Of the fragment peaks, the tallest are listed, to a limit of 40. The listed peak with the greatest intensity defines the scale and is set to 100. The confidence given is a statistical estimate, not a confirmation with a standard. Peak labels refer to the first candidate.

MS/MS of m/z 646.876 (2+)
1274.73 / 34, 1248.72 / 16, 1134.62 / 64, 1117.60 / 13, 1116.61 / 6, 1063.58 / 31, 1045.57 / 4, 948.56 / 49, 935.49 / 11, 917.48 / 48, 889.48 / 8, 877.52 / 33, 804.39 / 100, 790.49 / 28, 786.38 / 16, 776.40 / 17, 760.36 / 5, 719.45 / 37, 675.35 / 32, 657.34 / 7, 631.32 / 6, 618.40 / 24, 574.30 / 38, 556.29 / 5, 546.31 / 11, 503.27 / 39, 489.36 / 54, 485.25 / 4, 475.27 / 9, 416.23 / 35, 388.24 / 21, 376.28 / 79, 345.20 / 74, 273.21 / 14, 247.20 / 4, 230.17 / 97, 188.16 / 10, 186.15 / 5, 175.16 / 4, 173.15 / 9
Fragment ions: 376.28 = y1 +K[+229.1629], 489.36 = y2 +I, 618.40 = y3 +E, 719.45 = y4 +T, 790.49 = y5 +A, 877.52 = y6 +S, 948.56 = y7 +A, 345.20 = b1 +[+229.1629]-D, 416.23 = b2 +A, 503.27 = b3 +S, 574.30 = b4 +A, 675.35 = b5 +T, 804.39 = b6 +E, 917.48 = b7 +I, 485.25 = b3-H2O, 556.29 = b4-H2O, 657.34 = b5-H2O, 786.38 = b6-H2O, 388.24 = a2, 475.27 = a3, 546.31 = a4, 776.40 = a6, 889.48 = a7, 230.17 = intact tag
Peptide: [+229.1629]-DASATEIK[+229.1629], 0.99
Elemental formula: C50[13C]8H99N11[15N]2O19
Calculated mass: 1291.7389 Da
Explained intensity: 78%
Bonds covered: 7 of 7
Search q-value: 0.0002
Measured neutral mass: 1291.737 Da
Order taken from the database: none

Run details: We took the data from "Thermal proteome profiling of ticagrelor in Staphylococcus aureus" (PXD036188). Taxonomy: Staphylococcus aureus. Sample conditions: tmt mix: ticagrelor doses and temperatures (2D thermal proteome profiling). The proteins were cleaved with trypsin. The data come from Q Exactive.